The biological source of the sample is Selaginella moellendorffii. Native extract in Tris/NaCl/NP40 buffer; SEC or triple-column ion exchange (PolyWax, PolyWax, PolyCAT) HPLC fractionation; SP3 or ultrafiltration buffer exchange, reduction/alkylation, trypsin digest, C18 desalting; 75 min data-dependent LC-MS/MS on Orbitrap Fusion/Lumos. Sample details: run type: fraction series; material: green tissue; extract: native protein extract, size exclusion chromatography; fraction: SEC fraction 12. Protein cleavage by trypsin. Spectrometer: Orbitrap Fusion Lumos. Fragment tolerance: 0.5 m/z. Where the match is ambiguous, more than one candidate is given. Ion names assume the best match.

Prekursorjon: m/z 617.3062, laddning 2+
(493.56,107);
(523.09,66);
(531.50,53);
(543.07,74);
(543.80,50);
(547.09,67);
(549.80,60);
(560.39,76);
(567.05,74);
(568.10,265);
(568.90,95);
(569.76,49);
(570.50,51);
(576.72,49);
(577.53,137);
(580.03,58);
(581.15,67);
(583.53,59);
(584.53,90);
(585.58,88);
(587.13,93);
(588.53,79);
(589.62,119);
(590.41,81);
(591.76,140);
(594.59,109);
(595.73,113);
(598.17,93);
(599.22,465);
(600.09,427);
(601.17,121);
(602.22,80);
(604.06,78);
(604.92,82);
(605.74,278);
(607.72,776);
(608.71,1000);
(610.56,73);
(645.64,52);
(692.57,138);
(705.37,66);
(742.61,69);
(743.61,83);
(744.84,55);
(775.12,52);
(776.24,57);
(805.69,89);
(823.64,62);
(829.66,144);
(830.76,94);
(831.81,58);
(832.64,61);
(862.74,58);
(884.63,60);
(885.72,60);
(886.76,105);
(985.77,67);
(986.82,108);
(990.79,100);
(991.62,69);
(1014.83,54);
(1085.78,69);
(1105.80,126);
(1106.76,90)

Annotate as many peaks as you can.
y5+	577.53
y6+ +D	692.57
y7+ +I	805.69
y8+ +G	862.74
y9+ +Q	990.79
y10+ +D	1105.80
y5-NH3+	560.39
parent-H2O++	608.71
y9+ isotope	991.62
y10+ isotope	1106.76

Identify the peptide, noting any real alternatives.
KDQGIDLSSDR [near certain, 98%]

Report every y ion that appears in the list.
y5, y6, y7, y8, y9 and y10.

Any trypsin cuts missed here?
The chain stayed uncut after K1, which makes 1.